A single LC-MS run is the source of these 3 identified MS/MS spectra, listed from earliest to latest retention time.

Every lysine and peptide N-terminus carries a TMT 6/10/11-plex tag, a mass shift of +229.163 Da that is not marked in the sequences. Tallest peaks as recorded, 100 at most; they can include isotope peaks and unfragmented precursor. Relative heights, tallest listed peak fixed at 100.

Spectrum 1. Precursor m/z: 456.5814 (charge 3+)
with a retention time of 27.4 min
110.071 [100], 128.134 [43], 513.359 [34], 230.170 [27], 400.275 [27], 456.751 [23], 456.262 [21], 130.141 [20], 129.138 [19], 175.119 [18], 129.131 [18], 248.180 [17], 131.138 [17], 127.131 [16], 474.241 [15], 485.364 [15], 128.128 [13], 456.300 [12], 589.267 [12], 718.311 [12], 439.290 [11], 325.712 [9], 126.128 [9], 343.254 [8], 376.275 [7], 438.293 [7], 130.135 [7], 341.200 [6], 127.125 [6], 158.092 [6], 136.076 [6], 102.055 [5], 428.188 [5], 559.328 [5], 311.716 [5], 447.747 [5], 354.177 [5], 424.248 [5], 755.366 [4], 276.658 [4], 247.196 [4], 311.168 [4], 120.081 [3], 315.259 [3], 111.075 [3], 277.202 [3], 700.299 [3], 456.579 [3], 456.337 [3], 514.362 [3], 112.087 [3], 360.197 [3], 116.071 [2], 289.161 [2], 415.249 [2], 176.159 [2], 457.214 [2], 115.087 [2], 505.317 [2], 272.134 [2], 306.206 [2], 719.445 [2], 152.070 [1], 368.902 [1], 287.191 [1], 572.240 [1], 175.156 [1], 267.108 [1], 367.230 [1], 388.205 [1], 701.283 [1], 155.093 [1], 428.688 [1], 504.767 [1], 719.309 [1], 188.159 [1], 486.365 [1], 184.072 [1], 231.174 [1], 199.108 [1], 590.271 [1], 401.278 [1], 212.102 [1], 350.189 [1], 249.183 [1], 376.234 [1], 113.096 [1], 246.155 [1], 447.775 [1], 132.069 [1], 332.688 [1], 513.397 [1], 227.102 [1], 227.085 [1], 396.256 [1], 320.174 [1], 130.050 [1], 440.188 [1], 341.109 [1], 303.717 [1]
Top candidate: LGIHEDNANR
Est. probability: 0.99
Formula: C54[13C]4H95N18[15N]O19 | Mass error: +4.9 ppm | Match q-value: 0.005 | Residues the ladder does not order: none
Annotated peaks:
m/z 102.055: imm(E)
m/z 110.071: imm(H)
m/z 111.075: imm(H)+i
m/z 112.087: imm(R-17)
m/z 126.128: reporter ion
m/z 127.125: reporter ion
m/z 127.131: reporter ion
m/z 128.128: reporter ion
m/z 128.134: reporter ion
m/z 129.131: reporter ion
m/z 129.138: reporter ion
m/z 130.135: reporter ion
m/z 130.141: reporter ion
m/z 131.138: reporter ion
m/z 158.092: y1-17
m/z 175.119: y1
m/z 230.170: cleaved tag
m/z 231.174: cleaved tag+i
m/z 267.108: internal HE
m/z 272.134: y2-17
m/z 289.161: y2
m/z 315.259: a1
m/z 325.712: b4(2+)
m/z 343.254: b1
m/z 360.197: y3
m/z 400.275: b2
m/z 401.278: b2+i
m/z 428.188: y7(2+)
m/z 428.688: y7(2+)+i
m/z 447.747: b6(2+)
m/z 456.579: precursor(3+)
m/z 474.241: y4
m/z 485.364: a3
m/z 486.365: a3+i
m/z 504.767: b7(2+)
m/z 513.359: b3
m/z 514.362: b3+i
m/z 572.240: y5-17
m/z 589.267: y5
m/z 590.271: y5+i
m/z 700.299: y6-18
m/z 701.283: y6-17
m/z 718.311: y6
m/z 719.309: y6+i

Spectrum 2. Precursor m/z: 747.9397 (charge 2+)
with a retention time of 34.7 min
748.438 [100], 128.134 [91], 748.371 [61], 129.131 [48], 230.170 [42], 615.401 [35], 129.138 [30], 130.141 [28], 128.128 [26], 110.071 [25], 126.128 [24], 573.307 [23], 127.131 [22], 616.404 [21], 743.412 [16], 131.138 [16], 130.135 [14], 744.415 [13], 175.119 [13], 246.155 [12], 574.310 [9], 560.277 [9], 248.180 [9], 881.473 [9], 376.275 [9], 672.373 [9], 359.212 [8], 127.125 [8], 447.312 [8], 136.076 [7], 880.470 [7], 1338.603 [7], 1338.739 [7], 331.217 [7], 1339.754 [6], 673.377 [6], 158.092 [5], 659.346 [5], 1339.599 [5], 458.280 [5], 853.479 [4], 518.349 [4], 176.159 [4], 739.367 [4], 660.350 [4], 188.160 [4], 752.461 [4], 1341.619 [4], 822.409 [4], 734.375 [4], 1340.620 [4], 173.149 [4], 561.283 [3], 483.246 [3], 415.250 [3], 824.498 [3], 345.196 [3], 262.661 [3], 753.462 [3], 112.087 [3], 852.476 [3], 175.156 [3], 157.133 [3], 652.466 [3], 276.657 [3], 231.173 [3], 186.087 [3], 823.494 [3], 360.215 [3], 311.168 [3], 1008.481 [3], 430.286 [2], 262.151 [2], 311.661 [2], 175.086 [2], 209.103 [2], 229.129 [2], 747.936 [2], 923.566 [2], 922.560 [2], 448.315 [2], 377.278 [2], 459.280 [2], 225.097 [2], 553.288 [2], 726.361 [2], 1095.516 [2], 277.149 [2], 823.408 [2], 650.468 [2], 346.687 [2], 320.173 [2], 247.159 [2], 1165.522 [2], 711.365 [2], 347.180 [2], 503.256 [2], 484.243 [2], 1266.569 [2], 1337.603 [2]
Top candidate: EVDVAHPAAK
Est. probability: 0.99
Formula: C61[13C]8H113N15[15N]2O19 | Mass error: +2.7 ppm | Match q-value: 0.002 | Residues the ladder does not order: none
Annotated peaks:
m/z 110.071: imm(H)
m/z 126.128: reporter ion
m/z 127.125: reporter ion
m/z 127.131: reporter ion
m/z 128.128: reporter ion
m/z 128.134: reporter ion
m/z 129.131: reporter ion
m/z 129.138: reporter ion
m/z 130.135: reporter ion
m/z 130.141: reporter ion
m/z 131.138: reporter ion
m/z 230.170: cleaved tag
m/z 231.173: cleaved tag+i
m/z 331.217: a1
m/z 359.212: b1
m/z 360.215: b1+i
m/z 376.275: y1
m/z 377.278: y1+i
m/z 430.286: a2
m/z 447.312: y2
m/z 448.315: y2+i
m/z 458.280: b2
m/z 459.280: b2+i
m/z 518.349: y3
m/z 573.307: b3
m/z 574.310: b3+i
m/z 615.401: y4
m/z 616.404: y4+i
m/z 672.373: b4
m/z 673.377: b4+i
m/z 743.412: b5
m/z 744.415: b5+i
m/z 747.936: precursor(2+)
m/z 752.461: y5
m/z 753.462: y5+i
m/z 823.494: y6
m/z 852.476: a6
m/z 880.470: b6
m/z 922.560: y7
m/z 923.566: y7+i

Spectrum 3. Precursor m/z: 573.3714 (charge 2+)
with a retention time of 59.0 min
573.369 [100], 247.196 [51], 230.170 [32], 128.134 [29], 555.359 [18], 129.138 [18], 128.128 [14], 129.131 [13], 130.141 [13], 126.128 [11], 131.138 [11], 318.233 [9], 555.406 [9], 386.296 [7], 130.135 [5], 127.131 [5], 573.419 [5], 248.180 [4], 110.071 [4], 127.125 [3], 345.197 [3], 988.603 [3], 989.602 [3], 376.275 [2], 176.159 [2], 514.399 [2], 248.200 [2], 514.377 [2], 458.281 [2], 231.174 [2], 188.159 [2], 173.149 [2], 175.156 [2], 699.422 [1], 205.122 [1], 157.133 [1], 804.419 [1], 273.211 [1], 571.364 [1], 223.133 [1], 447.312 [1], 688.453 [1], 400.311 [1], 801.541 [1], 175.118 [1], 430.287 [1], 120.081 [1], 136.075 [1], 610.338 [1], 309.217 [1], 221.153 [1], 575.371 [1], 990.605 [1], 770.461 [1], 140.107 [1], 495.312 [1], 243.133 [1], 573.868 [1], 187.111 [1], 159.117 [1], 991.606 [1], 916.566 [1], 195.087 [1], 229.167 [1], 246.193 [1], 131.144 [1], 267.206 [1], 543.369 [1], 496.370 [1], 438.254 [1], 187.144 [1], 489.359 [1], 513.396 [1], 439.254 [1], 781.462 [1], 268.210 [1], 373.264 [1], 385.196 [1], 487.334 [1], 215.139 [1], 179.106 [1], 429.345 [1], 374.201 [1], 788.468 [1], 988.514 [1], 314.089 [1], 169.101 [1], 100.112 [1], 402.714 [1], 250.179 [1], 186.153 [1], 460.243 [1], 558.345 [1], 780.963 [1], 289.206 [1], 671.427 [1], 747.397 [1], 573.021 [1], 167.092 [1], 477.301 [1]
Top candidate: DILGAAK
Est. probability: 0.90
Formula: C46[13C]8H94N10[15N]2O14 | Mass error: +5.3 ppm | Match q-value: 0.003 | Residues the ladder does not order: G4-A5
Annotated peaks:
m/z 126.128: reporter ion
m/z 127.125: reporter ion
m/z 127.131: reporter ion
m/z 128.128: reporter ion
m/z 128.134: reporter ion
m/z 129.131: reporter ion
m/z 129.138: reporter ion
m/z 130.135: reporter ion
m/z 130.141: reporter ion
m/z 131.138: reporter ion
m/z 131.144: reporter ion
m/z 230.170: cleaved tag
m/z 231.174: cleaved tag+i
m/z 345.197: b1
m/z 376.275: y1
m/z 430.287: a2
m/z 447.312: y2
m/z 458.281: b2
m/z 543.369: a3
m/z 558.345: y4-17
m/z 571.364: b3
m/z 573.369: precursor(2+)
m/z 573.868: precursor(2+)+i
m/z 575.371: y4
m/z 671.427: y5-17
m/z 688.453: y5
m/z 699.422: b5
m/z 770.461: b6
m/z 801.541: y6

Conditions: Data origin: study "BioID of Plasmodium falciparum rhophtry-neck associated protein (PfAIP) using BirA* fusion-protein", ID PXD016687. Material from Plasmodium falciparum was analysed. Schizont-stage infected erythrocytes purified, lysed; streptavidin pull-down of biotinylated proteins, on-bead trypsin digestion, TMT6plex labelling and pooling; nanoLC C18 (HSS T3), Q Exactive Plus, positive DDA. Recorded for this sample: material: schizont-infected erythrocytes; genotype: PfAIP-2xFKBP-GFP with mCherry-FRB-BirA* ligase; extract: streptavidin enrichment of biotinylated proteins; method: TMT labelling, nanoLC-MS/MS Q Exactive Plus, positive DDA; mixed samples: rapalog-treated and untreated. The peptides result from digestion with trypsin.